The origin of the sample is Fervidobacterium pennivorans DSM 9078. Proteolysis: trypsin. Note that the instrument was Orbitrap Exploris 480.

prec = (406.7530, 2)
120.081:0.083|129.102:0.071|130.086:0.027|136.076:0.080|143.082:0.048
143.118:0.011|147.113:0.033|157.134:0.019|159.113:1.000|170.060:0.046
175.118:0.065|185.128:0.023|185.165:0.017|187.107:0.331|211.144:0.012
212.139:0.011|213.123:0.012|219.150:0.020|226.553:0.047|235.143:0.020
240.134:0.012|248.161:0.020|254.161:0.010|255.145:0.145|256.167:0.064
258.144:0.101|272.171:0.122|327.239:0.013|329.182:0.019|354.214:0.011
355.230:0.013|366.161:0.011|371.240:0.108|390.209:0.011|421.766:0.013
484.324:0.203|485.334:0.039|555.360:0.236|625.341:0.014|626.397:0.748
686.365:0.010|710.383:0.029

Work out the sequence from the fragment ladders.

A neutral mass of 811.491 Da follows from the precursor at m/z 406.7530 with charge 2+.

Reading the y ions from the C-terminus, with water plus a proton (19.018) as the start:
y1 175.118: +156.100 = R
y2 272.171: +97.053 = P
y3 371.240: +99.069 = V
y4 484.324: +113.084 = L/I
y5 555.360: +71.036 = A
y6 626.397: +71.037 = A
Last y ion to MH+: 186.10 = a gap consistent with S + V

Start at 1.007 (a proton) and follow the b series from the N-terminus:
b2 187.107: +186.100 = a gap consistent with S + V
b3 258.144: +71.037 = A
b4 329.182: +71.038 = A

So far the sequence reads <gap 186.100>AALVPR, with masses in place of the unread parts. Read L as L or I.

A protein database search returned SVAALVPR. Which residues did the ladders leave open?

SV accounts for the 186.100 gap (calc. 186.100).
Total: 811.492 Da calculated, 811.491 Da from the precursor.

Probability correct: 0.99
Peak labels: y1 = 175.12, y2 = 272.17, y3 = 371.24, y4 = 484.32, y5 = 555.36, y6 = 626.40, b2 = 187.11, b3 = 258.14, b4 = 329.18, y2-H2O = 254.16, y2-NH3 = 255.15, y3-NH3 = 354.21, b3-H2O = 240.13, a2 = 159.11, internal AA = 143.08, internal AL-CO = 157.13, internal AL = 185.13, internal AAL = 256.17, internal VAAL = 355.23